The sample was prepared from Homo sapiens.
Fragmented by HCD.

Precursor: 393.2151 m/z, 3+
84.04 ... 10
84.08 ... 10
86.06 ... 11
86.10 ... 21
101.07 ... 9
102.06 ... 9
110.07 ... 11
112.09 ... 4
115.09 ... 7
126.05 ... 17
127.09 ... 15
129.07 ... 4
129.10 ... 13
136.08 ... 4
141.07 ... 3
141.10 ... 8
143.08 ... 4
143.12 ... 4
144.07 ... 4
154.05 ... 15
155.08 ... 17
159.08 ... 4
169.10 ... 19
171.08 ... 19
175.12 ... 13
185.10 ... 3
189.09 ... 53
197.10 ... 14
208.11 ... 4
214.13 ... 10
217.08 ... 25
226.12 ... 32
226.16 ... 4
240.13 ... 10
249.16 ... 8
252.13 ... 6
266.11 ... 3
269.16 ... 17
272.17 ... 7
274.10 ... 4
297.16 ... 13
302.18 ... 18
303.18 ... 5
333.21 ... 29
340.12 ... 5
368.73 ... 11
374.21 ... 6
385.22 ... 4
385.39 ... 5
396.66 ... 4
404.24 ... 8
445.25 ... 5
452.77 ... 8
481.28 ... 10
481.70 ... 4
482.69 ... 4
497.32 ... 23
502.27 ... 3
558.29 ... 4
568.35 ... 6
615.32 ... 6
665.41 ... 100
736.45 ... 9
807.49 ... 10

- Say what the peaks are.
  84.04 = immonium E-H2O; 84.08 = immonium K-NH3; 102.06 = immonium E; 112.09 = immonium R-NH3; 115.09 = int AA-CO; 127.09 = int GP-CO; 141.10 = int PA-CO; 143.08 = int AA; 155.08 = int GP; 169.10 = int PA; 175.12 = y1; 189.09 = a2; 217.08 = b2; 226.12 = int GPA; 226.16 = int PK; 240.13 = int PAA; 249.16 = y4^2+; 272.17 = y2; 274.10 = b3; 297.16 = int GPAA; 302.18 = y9^3+; 333.21 = y6^2+; 368.73 = y7^2+; 404.24 = y8^2+; 452.77 = y9^2+; 481.28 = y10^2+; 497.32 = y4; 568.35 = y5; 665.41 = y6; 736.45 = y7; 807.49 = y8

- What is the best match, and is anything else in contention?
  SEGPAAPAPKPR (confidence 0.99)